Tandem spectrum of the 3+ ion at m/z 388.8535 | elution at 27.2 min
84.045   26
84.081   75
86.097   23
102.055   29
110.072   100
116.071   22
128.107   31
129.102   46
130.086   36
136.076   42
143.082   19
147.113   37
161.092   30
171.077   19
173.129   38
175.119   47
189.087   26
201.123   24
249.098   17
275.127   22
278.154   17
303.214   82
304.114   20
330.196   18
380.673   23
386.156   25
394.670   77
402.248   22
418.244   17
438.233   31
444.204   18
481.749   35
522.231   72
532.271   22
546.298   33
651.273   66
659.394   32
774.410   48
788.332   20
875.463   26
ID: RSYDEHVMK, 99%
Elemental formula: C49H77N15O16S | Calculated monoisotopic mass: 1163.5393 Da | Mass error: -0.6 ppm | Bond coverage: 5 of 8 | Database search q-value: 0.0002 | Protein match: Glucokinase (glcK, D8DZL8) | Protein positions: 288-296 | Protein's organism: Segatella baroniae | Measured neutral mass: 1163.539 Da
Marked peaks: y1 +K = 147.113 | y2 +M = 278.154 | b4 = 522.231 | b5 +E = 651.273 | b6 +H = 788.332 | b6^2 = 394.670 | b7^2 +V = 444.204 | y1-18 = 129.102 | y1-17 = 130.086 | b6-17^2 = 386.156 | imm. E-18 = 84.045 | imm. K-17 = 84.081 | imm. E = 102.055 | imm. H = 110.072 | imm. Y = 136.076

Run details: Origin (species): Segatella baroniae B14. The sample: strain: B14; material: cells; medium: M2-B. For digestion, trypsin was used. Instrument: Q Exactive HF, HCD.